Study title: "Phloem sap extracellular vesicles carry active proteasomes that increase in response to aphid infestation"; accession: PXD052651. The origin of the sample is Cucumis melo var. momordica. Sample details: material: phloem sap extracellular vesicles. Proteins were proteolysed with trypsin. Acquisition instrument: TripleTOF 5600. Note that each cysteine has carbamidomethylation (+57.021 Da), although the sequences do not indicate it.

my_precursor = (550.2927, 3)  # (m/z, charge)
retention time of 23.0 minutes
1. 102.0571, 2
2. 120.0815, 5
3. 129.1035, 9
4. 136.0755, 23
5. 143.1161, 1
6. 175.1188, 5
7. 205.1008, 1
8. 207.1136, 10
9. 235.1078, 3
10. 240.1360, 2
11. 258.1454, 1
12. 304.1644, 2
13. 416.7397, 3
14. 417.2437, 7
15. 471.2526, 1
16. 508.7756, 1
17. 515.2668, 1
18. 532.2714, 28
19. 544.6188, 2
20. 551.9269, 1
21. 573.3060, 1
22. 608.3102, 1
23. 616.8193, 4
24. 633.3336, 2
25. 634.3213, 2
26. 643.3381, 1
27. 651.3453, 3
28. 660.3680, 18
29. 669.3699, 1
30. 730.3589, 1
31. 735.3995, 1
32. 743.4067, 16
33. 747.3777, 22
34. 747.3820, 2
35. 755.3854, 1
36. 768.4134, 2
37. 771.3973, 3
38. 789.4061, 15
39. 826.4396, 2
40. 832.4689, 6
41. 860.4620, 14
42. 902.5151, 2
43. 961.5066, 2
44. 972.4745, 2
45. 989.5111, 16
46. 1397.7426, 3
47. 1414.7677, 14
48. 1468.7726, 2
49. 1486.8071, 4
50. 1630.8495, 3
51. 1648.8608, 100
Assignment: YAIRENIEKDLER, 50%; or YAIRENIEKDIER, 50%
These differ only by I and L, which have the same mass.
Observed mass: 1647.856 Da
Labelled peaks (first sequence):
y1	175.12
y2	304.16
y3	417.24
y4	532.27
y5	660.37
y6	789.41
y8++	508.78
y10++	651.35
y11	1414.77
y12++	743.41
b2	235.11
b5	633.33
b6	747.38
b7	860.46
b8	989.51
b10++	616.82
y5-NH3	643.34
y6-H2O	771.40
y11-NH3	1397.74
y12-NH3	1468.77
b6-NH3	730.36
b8-NH3	972.47
b10-NH3++	608.31
a2	207.11
a7	832.47
a8	961.51
prec-NH3+++	544.62
prec	1648.86
internal EK-H2O	240.14
internal EK	258.15
immonium Y	136.08